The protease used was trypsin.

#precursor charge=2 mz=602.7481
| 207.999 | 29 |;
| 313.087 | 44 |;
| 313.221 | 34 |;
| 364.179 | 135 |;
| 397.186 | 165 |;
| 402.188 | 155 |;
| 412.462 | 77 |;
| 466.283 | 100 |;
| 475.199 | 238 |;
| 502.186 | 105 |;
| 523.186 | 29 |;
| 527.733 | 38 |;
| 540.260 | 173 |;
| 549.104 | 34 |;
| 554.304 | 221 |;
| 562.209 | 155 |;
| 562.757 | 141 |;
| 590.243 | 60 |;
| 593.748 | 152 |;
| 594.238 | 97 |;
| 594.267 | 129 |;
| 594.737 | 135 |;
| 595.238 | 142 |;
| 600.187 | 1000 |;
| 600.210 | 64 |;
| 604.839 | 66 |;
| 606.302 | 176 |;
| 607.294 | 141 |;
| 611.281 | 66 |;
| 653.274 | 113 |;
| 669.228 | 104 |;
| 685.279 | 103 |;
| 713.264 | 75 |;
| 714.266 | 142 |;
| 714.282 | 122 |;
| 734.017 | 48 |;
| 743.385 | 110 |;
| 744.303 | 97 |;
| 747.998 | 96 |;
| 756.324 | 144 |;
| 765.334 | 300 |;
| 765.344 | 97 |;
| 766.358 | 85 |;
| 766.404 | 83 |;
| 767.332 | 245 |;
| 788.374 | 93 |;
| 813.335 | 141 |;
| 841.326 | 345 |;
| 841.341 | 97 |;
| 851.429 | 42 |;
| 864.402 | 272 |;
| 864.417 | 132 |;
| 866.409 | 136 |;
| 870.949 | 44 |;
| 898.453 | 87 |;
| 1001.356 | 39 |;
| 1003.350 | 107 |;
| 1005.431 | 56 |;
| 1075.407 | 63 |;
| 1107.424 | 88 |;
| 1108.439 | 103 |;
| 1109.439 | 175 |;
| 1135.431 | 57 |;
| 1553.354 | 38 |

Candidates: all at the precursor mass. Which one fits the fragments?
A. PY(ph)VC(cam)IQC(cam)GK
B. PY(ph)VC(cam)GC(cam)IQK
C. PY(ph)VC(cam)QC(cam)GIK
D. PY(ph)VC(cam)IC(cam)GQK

A. b and y ions that find a matching peak: 7 for A, 4 for B, 4 for C and 5 for D.

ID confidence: 99%
Peak labels:
- b4, 600.187
- b6, 841.326
- y6, 765.334
- y7, 864.402
- y4-NH3, 475.199
- internal C(cam)IQC(cam), 562.209
- a6, 813.335
- y8, 1107.424
- b5, 713.264
- b7, 1001.356